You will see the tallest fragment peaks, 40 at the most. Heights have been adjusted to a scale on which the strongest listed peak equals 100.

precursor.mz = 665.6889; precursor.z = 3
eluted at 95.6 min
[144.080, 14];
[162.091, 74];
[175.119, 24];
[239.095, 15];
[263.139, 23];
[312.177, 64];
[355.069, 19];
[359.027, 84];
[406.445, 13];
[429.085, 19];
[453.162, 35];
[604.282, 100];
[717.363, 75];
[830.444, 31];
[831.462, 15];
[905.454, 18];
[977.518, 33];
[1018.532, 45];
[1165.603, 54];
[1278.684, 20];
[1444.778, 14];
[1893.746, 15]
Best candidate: (ac)-FTVDRPFLFLIYEHR
Certainty: 65%
Next best: something else [35%]
Measured neutral mass: 1994.045 Da
Marked peaks: 162.091 a1, 175.119 y1, 263.139 a2, 312.177 y2, 604.282 y4, 717.363 y5, 830.444 y6, 905.454 b7, 977.518 y7, 1018.532 b8, 1165.603 b9, 1278.684 b10

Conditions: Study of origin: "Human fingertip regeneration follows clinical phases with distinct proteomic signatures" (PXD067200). Sample species: Homo sapiens. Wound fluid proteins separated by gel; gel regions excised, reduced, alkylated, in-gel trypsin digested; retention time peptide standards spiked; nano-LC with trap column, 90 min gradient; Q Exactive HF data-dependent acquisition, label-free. Conditions of this sample: material: wound fluid; clinical group: fingertip amputation wound; treatment: silicone finger cap. Digestion protease: trypsin. Spectra were acquired on Q Exactive HF.